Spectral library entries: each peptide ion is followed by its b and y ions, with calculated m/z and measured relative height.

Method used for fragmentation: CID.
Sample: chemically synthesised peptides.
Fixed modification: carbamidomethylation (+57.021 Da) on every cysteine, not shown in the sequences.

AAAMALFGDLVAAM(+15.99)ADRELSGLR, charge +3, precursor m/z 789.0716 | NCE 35
288.203	1% [y2+];
345.159	3% [b4+];
345.224	3% [y3+];
416.196	7% [b5+];
432.257	2% [y4+];
473.259	2% [y8++];
508.778	1% [y9++];
529.280	13% [b6+];
545.341	6% [y5+];
582.296	2% [y10++];
617.814	6% [y11++];
653.333	8% [y12++];
674.383	6% [y6+];
676.349	17% [b7+];
702.867	8% [y13++];
733.370	3% [b8+];
759.409	3% [y14++];
816.922	14% [y15++];
830.484	1% [y7+];
845.433	79% [y16++];
848.397	2% [b9+];
910.937	1% [b18++];
918.967	100% [y17++];
945.511	2% [y8+];
961.481	2% [b10+];
967.479	1% [b19++];
975.509	71% [y18++];
1010.995	64% [b20++];
1011.028	64% [y19++];
1039.506	1% [b21++];
1060.550	4% [b11+];
1076.548	23% [y20++];
1112.067	18% [y21++];
1131.587	9% [b12+];
1147.585	1% [y22++];
1163.584	1% [y10+];
1202.624	1% [b13+];
1305.658	1% [y12+];
1349.659	1% [b14+];
1517.810	1% [y14+]

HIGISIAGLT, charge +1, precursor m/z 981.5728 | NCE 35
290.171	1% [y3+];
308.172	1% [b3+];
361.208	1% [y4+];
421.256	5% [b4+];
474.292	1% [y5+];
508.288	4% [b5+];
561.324	5% [y6+];
621.372	9% [b6+];
674.408	6% [y7+];
692.409	20% [b7+];
731.430	9% [y8+];
749.430	18% [b8+];
844.514	22% [y9+];
862.515	100% [b9+]

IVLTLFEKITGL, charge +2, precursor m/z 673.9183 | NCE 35
189.123	1% [y2+];
213.160	9% [b2+];
290.171	20% [y3+];
326.244	9% [b3+];
403.255	8% [y4+];
404.234	3% [y7++];
427.292	17% [b4+];
511.300	3% [y9++];
529.336	12% [b9++];
531.350	18% [y5+];
540.376	34% [b5+];
567.842	20% [y10++];
579.860	72% [b10++];
608.371	100% [b11++];
617.376	54% [y11++];
660.393	25% [y6+];
687.444	6% [b6+];
807.461	84% [y7+];
816.487	15% [b7+];
920.545	22% [y8+];
944.582	12% [b8+];
1021.593	23% [y9+];
1057.666	63% [b9+];
1134.677	25% [y10+];
1158.713	48% [b10+];
1215.735	9% [b11+];
1233.745	2% [y11+]

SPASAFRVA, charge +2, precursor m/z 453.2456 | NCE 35
185.092	33% [b2+];
189.123	6% [y2+];
256.129	41% [b3+];
282.169	2% [y5++];
343.161	25% [b4+];
345.224	20% [y3+];
359.188	34% [b7++];
361.203	15% [y7++];
408.722	78% [b8++];
409.730	76% [y8++];
414.198	25% [b5+];
492.293	100% [y4+];
561.267	7% [b6+];
563.330	80% [y5+];
650.362	97% [y6+];
717.368	17% [b7+];
721.399	67% [y7+];
816.436	3% [b8+];
818.452	1% [y8+]

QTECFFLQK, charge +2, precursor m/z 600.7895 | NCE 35
230.114	5% [b2+];
268.166	1% [y4++];
275.171	27% [y2+];
359.156	14% [b3+];
388.255	59% [y3+];
421.715	13% [y6++];
486.236	13% [y7++];
519.187	6% [b4+];
535.324	100% [y4+];
666.255	7% [b5+];
682.392	71% [y5+];
813.324	5% [b6+];
842.423	41% [y6+];
926.408	6% [b7+];
971.466	31% [y7+];
1054.466	10% [b8+];
1072.513	3% [y8+]

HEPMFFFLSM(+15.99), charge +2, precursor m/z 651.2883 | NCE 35
253.085	62% [y2+];
267.109	7% [b2+];
364.162	1% [b3+];
366.169	35% [y3+];
395.173	1% [b6++];
468.707	5% [b7++];
495.202	20% [b4+];
513.238	90% [y4+];
525.249	8% [b8++];
568.765	14% [b9++];
642.270	95% [b5+];
660.306	15% [y5+];
789.339	100% [b6+];
807.375	12% [y6+];
936.407	57% [b7+];
938.415	1% [y7+];
1035.468	4% [y8+];
1049.491	97% [b8+];
1136.523	33% [b9+];
1164.510	1% [y9+]